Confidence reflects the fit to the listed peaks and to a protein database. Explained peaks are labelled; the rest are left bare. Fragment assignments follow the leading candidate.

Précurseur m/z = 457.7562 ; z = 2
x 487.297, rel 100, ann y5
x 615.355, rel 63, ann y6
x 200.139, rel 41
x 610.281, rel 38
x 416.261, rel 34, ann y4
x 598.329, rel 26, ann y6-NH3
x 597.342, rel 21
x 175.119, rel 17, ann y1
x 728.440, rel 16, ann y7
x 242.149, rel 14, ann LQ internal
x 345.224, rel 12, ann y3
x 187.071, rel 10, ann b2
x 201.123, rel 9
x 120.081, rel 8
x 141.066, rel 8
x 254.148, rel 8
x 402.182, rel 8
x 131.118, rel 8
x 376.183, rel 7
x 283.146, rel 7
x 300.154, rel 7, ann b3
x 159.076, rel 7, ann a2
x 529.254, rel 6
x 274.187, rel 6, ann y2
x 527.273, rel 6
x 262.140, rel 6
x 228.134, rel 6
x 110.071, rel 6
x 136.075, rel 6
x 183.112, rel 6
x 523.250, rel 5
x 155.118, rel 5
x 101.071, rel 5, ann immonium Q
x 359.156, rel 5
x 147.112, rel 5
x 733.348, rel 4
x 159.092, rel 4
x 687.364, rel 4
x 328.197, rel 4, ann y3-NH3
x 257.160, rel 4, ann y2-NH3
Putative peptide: ADLQAAAVR - 99%
Calculated mass: 913.4981 Da; Precursor mass error: -0.3 ppm; Bonds covered: 7 of 8; Residues whose order the peaks leave open: A1-D2

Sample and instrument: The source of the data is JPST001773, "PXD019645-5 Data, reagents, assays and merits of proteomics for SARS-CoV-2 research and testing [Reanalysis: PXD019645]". The protease here was trypsin. MS used: Orbitrap Fusion Lumos.